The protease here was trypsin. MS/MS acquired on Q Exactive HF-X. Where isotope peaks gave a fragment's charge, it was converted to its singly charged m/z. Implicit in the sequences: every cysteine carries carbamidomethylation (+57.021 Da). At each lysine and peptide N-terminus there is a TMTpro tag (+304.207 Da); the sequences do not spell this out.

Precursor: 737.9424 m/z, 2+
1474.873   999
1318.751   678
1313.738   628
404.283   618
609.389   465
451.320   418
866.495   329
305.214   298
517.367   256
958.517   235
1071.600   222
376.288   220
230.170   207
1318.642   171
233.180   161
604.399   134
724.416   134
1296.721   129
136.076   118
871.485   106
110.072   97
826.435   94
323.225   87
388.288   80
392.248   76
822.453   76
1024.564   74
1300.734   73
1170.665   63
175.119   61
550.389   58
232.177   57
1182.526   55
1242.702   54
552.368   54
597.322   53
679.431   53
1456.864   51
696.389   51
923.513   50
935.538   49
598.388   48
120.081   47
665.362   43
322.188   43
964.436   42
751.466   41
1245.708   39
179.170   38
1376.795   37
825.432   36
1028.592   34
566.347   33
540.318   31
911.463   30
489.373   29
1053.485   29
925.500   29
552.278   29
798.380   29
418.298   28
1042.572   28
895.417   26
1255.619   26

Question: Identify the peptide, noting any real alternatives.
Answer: VISFDGTK - very high

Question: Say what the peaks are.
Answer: {"Imm-F": 120.081, "whole tag": 305.214, "a1": 376.288, "b1": 404.283, "y1": 451.320, "a2": 489.373, "b2": 517.367, "y2": 552.368, "b3": 604.399, "y3": 609.389, "y4": 724.416, "b4": 751.466, "b5": 866.495, "y5": 871.485, "b6": 923.513, "y6": 958.517, "b7": 1024.564, "y7": 1071.600, "precursor": 1474.873}

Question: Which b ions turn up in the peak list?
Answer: b1, b2, b3, b4, b5, b6 and b7.

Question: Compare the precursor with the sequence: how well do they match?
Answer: Theoretical m/z = 737.9417, thus error = +1.0 ppm.